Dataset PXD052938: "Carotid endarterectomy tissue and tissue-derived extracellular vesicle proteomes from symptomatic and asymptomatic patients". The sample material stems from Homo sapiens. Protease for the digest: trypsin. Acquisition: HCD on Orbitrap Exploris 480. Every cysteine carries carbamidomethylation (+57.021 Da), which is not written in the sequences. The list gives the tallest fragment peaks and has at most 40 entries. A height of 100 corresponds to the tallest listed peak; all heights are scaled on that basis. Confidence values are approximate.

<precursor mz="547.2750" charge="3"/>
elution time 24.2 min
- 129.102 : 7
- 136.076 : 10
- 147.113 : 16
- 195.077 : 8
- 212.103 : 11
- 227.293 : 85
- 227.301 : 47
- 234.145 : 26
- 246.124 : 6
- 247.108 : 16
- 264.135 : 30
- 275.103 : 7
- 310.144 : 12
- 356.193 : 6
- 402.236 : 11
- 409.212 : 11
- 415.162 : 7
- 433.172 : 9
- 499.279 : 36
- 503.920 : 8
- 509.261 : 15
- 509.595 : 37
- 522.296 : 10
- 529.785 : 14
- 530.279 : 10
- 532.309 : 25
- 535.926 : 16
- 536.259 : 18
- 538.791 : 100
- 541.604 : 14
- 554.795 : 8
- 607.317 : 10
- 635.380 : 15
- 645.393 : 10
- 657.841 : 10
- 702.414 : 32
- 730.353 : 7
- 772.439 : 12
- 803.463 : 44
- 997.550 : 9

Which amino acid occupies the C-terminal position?
Lysine (K).

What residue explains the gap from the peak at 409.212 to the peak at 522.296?
Peak-to-peak difference 113.084; matches leucine or isoleucine (L/I), residue mass 113.084.

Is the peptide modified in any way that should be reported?
Yes, specifically dioxidation on M13.

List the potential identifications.
NPNTSEPQHLLVM(diox)K 90%

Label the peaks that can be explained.
147.113 y1
310.144 y2
409.212 y3
522.296 y4
635.380 y5
772.439 y6
997.550 y8
499.279 y8 2+
607.317 y10 2+
657.841 y11 2+
509.261 y13 3+
212.103 b2
129.102 y1-H2O
554.795 y9-H2O 2+
195.077 b2-NH3
541.604 p-NH3 3+